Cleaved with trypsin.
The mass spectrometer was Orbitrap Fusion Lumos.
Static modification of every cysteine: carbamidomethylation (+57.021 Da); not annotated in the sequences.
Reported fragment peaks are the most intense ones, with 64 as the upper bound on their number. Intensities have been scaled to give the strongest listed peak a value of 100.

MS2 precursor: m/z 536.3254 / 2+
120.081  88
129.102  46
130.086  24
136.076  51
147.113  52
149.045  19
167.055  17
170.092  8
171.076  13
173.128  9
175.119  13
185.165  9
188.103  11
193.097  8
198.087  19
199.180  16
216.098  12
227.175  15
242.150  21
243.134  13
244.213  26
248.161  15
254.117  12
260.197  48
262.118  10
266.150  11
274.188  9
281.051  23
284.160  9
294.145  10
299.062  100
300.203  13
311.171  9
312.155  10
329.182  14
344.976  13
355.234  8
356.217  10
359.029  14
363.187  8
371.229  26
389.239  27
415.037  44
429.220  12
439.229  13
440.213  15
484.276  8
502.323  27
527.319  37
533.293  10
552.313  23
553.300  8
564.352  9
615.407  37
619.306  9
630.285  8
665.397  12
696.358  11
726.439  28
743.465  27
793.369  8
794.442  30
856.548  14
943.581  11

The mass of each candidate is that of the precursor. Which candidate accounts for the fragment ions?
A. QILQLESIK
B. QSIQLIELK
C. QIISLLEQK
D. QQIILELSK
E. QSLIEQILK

Option B.

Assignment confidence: 99%
Marked peaks: y1-H2O+ at 129.102 | y1-NH3+ at 130.086 | y1+ at 147.113 | a2+ at 188.103 | b2-H2O+ at 198.087 | int LI-CO at 199.180 | b2+ at 216.098 | int LI at 227.175 | int IQ at 242.150 | int IE at 243.134 | y2+ at 260.197 | b3-H2O+ at 311.171 | b3-NH3+ at 312.155 | b3+ at 329.182 | int IQL at 355.234 | int LIE at 356.217 | y3-H2O+ at 371.229 | y3+ at 389.239 | b4-H2O+ at 439.229 | b4-NH3+ at 440.213 | int QLIE at 484.276 | y4+ at 502.323 | parent-H2O++ at 527.319 | b5-H2O+ at 552.313 | b5-NH3+ at 553.300 | y5+ at 615.407 | b6-H2O+ at 665.397 | y6-NH3+ at 726.439 | y6+ at 743.465 | b7-H2O+ at 794.442 | y7+ at 856.548 | y8+ at 943.581